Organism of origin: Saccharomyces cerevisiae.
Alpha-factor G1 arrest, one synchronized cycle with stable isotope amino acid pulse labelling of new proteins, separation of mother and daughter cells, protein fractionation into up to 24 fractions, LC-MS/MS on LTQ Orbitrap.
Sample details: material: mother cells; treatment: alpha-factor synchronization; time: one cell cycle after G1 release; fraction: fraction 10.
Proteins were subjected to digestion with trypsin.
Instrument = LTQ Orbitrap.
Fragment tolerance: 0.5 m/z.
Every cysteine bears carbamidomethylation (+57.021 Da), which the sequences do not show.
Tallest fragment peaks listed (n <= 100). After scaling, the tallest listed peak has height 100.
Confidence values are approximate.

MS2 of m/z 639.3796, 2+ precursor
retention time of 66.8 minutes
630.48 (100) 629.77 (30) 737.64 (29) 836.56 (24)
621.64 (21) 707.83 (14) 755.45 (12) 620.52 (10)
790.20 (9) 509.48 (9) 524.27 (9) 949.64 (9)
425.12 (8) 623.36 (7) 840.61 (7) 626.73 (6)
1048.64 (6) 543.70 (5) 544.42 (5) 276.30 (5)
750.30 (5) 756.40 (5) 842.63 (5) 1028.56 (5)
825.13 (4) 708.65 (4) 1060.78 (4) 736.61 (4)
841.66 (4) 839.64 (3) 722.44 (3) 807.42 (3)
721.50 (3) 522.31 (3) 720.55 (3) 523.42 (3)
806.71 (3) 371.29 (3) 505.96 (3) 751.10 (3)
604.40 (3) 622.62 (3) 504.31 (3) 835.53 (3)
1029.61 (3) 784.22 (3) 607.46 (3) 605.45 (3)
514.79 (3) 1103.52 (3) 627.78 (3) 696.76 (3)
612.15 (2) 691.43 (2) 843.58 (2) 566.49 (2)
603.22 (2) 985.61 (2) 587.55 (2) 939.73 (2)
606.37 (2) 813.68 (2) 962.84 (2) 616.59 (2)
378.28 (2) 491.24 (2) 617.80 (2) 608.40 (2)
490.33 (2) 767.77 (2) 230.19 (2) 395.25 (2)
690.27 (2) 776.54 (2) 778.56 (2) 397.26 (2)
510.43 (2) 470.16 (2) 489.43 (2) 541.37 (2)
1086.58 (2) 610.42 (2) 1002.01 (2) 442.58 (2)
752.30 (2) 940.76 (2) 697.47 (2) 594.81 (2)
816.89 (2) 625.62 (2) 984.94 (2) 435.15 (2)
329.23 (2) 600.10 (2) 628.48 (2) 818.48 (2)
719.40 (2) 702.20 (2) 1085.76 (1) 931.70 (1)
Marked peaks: 378.28 -> y3-NH3, 509.48 -> y4, 510.43 -> y4 M+1, 524.27 -> b5-NH3, 620.52 -> y5-H2O, 623.36 -> b6-NH3, 630.48 -> precursor-H2O++, 720.55 -> y6-NH3, 737.64 -> y6, 836.56 -> y7, 949.64 -> y8, 1048.64 -> y9
Proposed peptides:
1. QTVIVVENLTR[Label:13C(6)]: 99%
Mods: a heavy SILAC label on R11; Formula: C49[13C]6H98N16O18; Share of listed intensity explained: 40%; Cleavages seen: 5 of 10; Organism: Saccharomyces cerevisiae; Measured neutral mass: 1276.745 Da